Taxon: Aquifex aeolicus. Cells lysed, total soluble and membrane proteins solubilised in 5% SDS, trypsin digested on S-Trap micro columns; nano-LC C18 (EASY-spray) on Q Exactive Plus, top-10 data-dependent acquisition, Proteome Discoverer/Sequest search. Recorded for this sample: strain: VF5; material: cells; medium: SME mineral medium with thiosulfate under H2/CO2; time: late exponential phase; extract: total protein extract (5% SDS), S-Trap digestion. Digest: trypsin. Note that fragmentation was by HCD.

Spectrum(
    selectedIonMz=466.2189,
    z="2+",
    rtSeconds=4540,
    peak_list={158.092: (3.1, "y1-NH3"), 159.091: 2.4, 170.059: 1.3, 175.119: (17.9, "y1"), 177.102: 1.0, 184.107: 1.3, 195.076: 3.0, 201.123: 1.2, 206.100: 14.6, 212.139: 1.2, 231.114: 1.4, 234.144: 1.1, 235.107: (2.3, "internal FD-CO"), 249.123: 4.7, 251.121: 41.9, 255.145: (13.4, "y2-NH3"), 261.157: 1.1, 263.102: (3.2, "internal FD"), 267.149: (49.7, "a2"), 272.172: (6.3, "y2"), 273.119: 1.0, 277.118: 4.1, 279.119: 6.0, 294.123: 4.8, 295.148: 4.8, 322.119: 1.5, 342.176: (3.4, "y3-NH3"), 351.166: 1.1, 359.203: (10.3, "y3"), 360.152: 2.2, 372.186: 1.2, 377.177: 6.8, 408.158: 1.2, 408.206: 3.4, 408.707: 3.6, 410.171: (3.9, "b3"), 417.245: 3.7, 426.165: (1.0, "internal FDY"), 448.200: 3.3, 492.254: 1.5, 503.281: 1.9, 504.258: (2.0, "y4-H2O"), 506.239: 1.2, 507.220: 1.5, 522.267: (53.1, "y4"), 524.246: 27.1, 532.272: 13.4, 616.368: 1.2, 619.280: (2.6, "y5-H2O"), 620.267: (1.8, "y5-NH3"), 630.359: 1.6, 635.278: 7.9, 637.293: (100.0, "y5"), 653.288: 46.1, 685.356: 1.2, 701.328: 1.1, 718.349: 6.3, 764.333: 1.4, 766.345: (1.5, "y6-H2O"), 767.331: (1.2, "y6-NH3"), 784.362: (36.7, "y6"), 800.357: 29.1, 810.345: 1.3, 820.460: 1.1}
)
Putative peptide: FFDYSPR
Confidence: secure, 99%
Molecular formula: C45H58N10O12
Precursor error: -0.3 ppm
Share of listed intensity explained: 54%
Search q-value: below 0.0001
Source protein: 4Fe-4S ferredoxin-type domain-containing protein (aq_391, O66712)
Location: 63-69
Order not shown by the fragments: none
Another precursor seems to contribute: MFEFSDR, 2+, precursor 466.20. Ions: y3 377.177, b3 408.158, y4 524.246, y5 653.288, y6 800.357